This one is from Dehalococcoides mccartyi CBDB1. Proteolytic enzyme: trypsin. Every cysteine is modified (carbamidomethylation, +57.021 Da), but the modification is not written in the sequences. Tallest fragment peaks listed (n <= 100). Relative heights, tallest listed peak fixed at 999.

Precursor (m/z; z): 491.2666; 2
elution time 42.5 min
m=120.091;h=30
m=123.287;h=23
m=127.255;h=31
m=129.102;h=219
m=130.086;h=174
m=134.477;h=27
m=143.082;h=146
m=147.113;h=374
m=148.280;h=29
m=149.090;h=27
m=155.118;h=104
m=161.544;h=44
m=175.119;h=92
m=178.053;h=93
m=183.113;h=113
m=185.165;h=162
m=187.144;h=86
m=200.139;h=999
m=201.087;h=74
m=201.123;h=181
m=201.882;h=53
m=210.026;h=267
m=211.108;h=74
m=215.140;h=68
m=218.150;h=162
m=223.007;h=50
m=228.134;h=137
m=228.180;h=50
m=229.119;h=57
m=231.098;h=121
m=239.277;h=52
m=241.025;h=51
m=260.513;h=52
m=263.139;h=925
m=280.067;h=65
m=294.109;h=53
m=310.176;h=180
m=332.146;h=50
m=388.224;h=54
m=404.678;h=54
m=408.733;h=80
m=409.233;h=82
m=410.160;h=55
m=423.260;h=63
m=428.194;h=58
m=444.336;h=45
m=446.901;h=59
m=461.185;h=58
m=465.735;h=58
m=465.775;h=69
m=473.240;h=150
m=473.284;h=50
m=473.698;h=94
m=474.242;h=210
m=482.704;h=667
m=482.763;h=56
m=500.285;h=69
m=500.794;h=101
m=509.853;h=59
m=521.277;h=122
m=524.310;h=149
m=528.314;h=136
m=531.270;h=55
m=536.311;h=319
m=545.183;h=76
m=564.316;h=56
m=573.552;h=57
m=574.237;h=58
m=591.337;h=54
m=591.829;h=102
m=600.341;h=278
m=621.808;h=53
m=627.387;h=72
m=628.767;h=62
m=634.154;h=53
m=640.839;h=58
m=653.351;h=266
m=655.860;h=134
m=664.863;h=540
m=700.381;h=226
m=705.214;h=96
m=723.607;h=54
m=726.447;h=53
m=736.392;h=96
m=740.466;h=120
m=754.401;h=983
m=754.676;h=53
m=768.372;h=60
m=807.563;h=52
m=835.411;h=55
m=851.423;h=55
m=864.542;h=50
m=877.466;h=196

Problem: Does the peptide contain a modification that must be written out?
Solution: Modifications to report: none.

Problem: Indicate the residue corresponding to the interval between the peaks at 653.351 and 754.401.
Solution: A gap of 101.050 fits threonine (T), residue mass 101.048.

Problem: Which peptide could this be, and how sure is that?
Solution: {"NLTETLYK": "firm"}

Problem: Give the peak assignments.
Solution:
129.10,y1-H2O
130.09,y1-NH3
147.11,y1
200.14,a2
211.11,b2-NH3
228.13,b2
310.18,y2
332.15,internal-TET
423.26,y3
524.31,y4
653.35,y5
736.39,y6-H2O
754.40,y6

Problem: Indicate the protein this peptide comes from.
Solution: LamG-like jellyroll fold domain-containing protein (cbdbA1149, A0A916KMU9), residues 255 to 262.

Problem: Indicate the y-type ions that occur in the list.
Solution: y1, y2, y3, y4, y5 and y6.

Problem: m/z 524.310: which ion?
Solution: Ion: y4. m/z: 524.310. Corresponds to the last 4 residues (TLYK), charge 1+.

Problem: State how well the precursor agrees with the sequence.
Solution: Theoretical m/z = 491.2662, thus error = +0.8 ppm.